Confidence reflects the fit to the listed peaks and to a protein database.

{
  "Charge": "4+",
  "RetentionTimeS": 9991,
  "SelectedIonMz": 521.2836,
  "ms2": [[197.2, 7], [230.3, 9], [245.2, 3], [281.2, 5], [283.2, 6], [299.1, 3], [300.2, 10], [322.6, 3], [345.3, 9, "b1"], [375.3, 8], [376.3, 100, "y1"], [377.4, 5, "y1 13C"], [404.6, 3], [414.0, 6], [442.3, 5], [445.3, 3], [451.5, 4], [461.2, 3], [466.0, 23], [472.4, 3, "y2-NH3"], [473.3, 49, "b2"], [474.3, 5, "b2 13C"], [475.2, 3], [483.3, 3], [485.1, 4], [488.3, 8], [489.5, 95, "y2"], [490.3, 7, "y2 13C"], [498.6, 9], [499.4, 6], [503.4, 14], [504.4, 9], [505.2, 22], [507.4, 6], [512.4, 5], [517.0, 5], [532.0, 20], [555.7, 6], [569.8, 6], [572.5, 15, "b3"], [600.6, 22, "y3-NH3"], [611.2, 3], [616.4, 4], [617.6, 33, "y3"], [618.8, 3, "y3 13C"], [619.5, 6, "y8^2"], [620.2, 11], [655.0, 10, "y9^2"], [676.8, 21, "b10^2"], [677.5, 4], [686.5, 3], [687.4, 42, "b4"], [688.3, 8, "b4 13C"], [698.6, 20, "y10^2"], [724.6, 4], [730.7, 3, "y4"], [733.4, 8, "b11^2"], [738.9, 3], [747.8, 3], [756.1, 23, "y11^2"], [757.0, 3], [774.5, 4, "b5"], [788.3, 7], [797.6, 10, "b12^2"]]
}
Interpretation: [TMT6plex]-DQVDSAVQELLQLK[TMT6plex] + a calcium ion in place of two protons (+37.947 Da) (site open)
Conf.: strong, 90%

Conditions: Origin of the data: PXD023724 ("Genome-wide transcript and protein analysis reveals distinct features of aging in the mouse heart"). The material is from Mus musculus. The sample: strain: Diversity Outbred; material: heart; mixed in run: 10 mice of ages 6, 12 and 18 months, both sexes. Digest: trypsin. The instrument in this experiment was Orbitrap Fusion; ions were fragmented by CID. MS2 resolution: low (0.5 m/z tolerance).